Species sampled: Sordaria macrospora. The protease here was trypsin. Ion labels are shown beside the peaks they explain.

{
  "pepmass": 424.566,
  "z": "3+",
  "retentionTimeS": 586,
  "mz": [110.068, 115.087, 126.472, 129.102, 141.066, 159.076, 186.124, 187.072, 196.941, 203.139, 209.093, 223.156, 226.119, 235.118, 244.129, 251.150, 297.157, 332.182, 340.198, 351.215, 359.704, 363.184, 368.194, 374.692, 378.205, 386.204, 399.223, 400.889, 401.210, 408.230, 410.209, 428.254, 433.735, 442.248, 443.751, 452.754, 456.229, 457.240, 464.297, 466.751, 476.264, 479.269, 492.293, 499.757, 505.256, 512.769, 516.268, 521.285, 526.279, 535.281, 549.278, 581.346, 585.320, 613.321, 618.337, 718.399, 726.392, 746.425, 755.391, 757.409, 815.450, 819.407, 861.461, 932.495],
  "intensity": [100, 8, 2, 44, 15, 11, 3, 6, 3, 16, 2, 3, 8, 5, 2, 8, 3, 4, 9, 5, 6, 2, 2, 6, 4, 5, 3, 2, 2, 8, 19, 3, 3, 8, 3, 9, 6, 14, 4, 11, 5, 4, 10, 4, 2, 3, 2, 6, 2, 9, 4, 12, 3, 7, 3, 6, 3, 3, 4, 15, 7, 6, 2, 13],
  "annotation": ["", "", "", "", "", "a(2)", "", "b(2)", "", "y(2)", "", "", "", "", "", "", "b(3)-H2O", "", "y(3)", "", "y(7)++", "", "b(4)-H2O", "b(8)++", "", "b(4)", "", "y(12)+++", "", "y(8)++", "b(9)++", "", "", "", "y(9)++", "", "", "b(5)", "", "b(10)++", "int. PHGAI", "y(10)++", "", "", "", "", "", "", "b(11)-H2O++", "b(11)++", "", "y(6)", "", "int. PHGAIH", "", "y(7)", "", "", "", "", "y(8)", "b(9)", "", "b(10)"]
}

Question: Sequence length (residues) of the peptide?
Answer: 13 residues.

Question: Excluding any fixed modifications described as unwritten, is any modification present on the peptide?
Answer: No, none to report.

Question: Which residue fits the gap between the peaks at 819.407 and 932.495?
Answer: For a gap of 113.088, the match is leucine or isoleucine (L/I), with residue mass 113.084.

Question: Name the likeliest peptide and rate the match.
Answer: ADKAAPHGAIHLA
Confidence: 0.99